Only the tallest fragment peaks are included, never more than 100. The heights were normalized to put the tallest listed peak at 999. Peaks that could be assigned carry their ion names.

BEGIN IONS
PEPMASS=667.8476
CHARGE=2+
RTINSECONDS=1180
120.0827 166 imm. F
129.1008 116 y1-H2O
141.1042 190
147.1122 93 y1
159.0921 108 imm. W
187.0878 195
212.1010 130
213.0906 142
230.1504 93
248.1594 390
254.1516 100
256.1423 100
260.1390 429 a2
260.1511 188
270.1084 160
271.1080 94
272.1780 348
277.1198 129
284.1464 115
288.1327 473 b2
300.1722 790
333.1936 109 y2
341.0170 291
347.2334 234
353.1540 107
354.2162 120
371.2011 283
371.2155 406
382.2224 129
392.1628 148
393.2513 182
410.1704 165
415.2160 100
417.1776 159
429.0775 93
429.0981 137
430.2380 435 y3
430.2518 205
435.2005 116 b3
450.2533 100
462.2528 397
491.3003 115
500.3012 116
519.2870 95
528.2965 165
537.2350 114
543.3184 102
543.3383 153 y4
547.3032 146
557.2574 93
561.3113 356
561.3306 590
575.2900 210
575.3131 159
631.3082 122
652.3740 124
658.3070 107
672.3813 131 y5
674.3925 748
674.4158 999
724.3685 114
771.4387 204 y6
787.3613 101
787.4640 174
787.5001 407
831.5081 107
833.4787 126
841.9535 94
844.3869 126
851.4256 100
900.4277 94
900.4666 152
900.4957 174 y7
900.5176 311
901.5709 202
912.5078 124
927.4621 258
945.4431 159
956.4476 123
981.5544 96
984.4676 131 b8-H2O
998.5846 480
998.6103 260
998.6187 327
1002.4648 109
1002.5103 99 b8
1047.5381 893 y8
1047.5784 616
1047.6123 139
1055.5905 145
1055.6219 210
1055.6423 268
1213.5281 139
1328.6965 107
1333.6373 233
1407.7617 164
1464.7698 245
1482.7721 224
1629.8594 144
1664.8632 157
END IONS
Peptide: TWFEVELPWK - firm, 99%
Mods: none
Monoisotopic mass: 1333.6707 Da
Matched intensity: 18%
Bonds covered: 8 of 9
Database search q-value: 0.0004
Organism: Strongyloides stercoralis
Observed mass: 1333.681 Da
Order taken from the database: T1-W2

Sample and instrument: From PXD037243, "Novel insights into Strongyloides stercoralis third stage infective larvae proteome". The sample under study is from Strongyloides stercoralis. The sample: material: infective third-stage larvae (iL3); time: 3 days agar plate culture; extract: RapiGest SF in TEAB lysate, tryptic digest. The sample was digested using trypsin. The instrument was TripleTOF 5600.